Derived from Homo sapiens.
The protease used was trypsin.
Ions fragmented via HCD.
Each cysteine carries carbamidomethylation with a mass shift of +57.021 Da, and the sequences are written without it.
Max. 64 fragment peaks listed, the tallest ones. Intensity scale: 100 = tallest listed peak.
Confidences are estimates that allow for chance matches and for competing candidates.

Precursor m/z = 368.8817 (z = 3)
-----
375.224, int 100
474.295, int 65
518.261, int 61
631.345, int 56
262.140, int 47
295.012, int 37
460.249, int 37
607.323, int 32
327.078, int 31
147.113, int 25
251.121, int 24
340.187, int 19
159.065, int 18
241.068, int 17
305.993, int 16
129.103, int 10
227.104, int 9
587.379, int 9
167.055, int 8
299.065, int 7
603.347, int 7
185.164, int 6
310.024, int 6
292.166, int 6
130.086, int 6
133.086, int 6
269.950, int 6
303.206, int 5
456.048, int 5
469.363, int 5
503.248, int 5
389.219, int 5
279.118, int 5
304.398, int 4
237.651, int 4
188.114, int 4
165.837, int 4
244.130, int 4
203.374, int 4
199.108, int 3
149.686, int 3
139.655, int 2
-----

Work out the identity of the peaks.
147.113 (y1); 262.140 (y2); 375.224 (y3); 188.114 (y3++); 474.295 (y4); 237.651 (y4++); 587.379 (y5); 292.166 (b2); 389.219 (b3); 518.261 (b4); 631.345 (b5); 129.103 (y1-H2O); 130.086 (y1-NH3); 244.130 (y2-H2O); 251.121 (b4-NH3++); 603.347 (a5); 199.108 (PE-CO internal); 227.104 (PE internal); 340.187 (PEL internal); 503.248 (YPEL internal)

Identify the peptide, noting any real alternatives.
* KYPELVLDK (near certain, 99%)